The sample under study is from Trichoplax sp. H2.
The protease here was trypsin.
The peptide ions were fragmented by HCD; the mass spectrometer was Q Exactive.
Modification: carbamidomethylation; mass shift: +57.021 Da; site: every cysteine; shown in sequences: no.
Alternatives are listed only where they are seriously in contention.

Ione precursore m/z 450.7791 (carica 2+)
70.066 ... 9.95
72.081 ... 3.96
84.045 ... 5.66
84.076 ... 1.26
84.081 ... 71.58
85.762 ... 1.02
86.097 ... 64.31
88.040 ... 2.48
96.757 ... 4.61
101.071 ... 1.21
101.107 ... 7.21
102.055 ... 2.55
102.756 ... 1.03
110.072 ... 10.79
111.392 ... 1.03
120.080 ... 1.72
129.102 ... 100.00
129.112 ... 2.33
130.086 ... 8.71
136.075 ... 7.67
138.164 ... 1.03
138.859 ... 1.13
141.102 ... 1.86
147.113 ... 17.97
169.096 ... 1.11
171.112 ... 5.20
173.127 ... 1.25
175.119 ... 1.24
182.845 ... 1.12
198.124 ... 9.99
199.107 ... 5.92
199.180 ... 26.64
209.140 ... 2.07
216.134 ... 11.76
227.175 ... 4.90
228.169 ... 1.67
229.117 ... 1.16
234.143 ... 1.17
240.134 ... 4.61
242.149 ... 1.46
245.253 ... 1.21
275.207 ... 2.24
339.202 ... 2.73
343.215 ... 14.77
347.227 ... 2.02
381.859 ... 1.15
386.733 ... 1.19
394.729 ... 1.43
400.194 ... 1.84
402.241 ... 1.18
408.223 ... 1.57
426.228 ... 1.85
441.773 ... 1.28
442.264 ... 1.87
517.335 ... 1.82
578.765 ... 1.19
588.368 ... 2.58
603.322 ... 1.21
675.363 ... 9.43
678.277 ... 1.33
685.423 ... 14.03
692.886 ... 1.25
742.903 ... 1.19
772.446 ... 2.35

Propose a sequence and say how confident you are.
KSPAAVSIK - 99%

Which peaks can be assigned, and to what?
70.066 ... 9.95 immonium P
72.081 ... 3.96 immonium V
84.045 ... 5.66 ?
84.076 ... 1.26 ?
84.081 ... 71.58 immonium K-NH3
85.762 ... 1.02 ?
86.097 ... 64.31 immonium L/I
88.040 ... 2.48 ?
96.757 ... 4.61 ?
101.071 ... 1.21 ?
101.107 ... 7.21 a1
102.055 ... 2.55 ?
102.756 ... 1.03 ?
110.072 ... 10.79 ?
111.392 ... 1.03 ?
120.080 ... 1.72 ?
129.102 ... 100.00 y1-H2O
129.112 ... 2.33 ?
130.086 ... 8.71 y1-NH3
136.075 ... 7.67 ?
138.164 ... 1.03 ?
138.859 ... 1.13 ?
141.102 ... 1.86 ?
147.113 ... 17.97 y1
169.096 ... 1.11 ?
171.112 ... 5.20 ?
173.127 ... 1.25 ?
175.119 ... 1.24 ?
182.845 ... 1.12 ?
198.124 ... 9.99 b2-H2O
199.107 ... 5.92 b2-NH3
199.180 ... 26.64 ?
209.140 ... 2.07 ?
216.134 ... 11.76 b2
227.175 ... 4.90 ?
228.169 ... 1.67 ?
229.117 ... 1.16 ?
234.143 ... 1.17 ?
240.134 ... 4.61 PAA internal
242.149 ... 1.46 AAV internal
245.253 ... 1.21 ?
275.207 ... 2.24 ?
339.202 ... 2.73 PAAV internal
343.215 ... 14.77 y7++
347.227 ... 2.02 y3
381.859 ... 1.15 ?
386.733 ... 1.19 y8++
394.729 ... 1.43 ?
400.194 ... 1.84 ?
402.241 ... 1.18 ?
408.223 ... 1.57 ?
426.228 ... 1.85 ?
441.773 ... 1.28 precursor-H2O++
442.264 ... 1.87 precursor-NH3++
517.335 ... 1.82 y5
578.765 ... 1.19 ?
588.368 ... 2.58 y6
603.322 ... 1.21 ?
675.363 ... 9.43 ?
678.277 ... 1.33 ?
685.423 ... 14.03 y7
692.886 ... 1.25 ?
742.903 ... 1.19 ?
772.446 ... 2.35 y8

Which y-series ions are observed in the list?
y1, y3, y5, y6, y7 and y8.

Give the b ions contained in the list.
b2.

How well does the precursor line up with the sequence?
The calculated m/z comes out at 450.7793, for an error of -0.4 ppm.